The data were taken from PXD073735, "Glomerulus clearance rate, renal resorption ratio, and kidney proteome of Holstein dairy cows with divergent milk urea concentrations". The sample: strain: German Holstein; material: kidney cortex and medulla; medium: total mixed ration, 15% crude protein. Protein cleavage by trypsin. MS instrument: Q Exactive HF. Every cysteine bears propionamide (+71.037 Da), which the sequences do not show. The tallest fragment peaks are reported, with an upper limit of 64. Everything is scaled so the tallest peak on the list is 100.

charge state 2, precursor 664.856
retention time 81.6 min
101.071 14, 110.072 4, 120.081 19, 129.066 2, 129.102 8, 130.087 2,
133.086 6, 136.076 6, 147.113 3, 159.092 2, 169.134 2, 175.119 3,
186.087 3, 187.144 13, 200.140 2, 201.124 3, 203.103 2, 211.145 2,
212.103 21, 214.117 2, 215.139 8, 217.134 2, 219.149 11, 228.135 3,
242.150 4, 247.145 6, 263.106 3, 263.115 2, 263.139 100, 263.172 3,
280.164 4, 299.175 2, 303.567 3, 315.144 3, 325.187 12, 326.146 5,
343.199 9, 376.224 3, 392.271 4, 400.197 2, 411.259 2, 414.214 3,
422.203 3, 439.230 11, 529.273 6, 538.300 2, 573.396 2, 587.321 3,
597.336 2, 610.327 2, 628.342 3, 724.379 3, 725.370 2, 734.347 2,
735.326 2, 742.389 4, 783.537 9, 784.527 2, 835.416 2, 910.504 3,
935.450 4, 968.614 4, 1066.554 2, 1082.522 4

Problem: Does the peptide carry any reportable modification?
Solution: No, none.

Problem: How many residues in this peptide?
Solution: Its length is 11 residues.

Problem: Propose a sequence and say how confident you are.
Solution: TLQWVNPNLPF
Assignment confidence: 0.99

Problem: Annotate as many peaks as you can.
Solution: 101.071 (immonium Q) | 120.081 (immonium F) | 159.092 (immonium W) | 187.144 (a2+) | 200.140 (int. NL-CO) | 211.145 (int. LP) | 212.103 (int. NP) | 214.117 (int. VN) | 215.139 (b2+) | 228.135 (int. NL) | 242.150 (int. LQ) | 263.139 (y2+) | 315.144 (int. QW) | 325.187 (b3-H2O+) | 326.146 (int. NPN) | 343.199 (b3+) | 376.224 (y3+) | 400.197 (int. WVN) | 414.214 (int. QWV) | 439.230 (int. NPNL) | 529.273 (b4+) | 587.321 (y5+) | 610.327 (b5-H2O+) | 628.342 (b5+) | 724.379 (b6-H2O+) | 725.370 (b6-NH3+) | 742.389 (b6+) | 1066.554 (b9+)

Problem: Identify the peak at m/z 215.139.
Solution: That peak, m/z 215.139, is b2+: the first 2 residues (TL), charge 1+.

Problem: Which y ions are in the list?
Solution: y2, y3 and y5.

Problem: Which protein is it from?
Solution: Aldo-keto reductase family 1 member C3-like (LOC527068, Q3ZCA6), residues 224 to 234.

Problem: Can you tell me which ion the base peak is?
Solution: m/z 263.139: y2+, the last 2 residues (PF), charge 1+.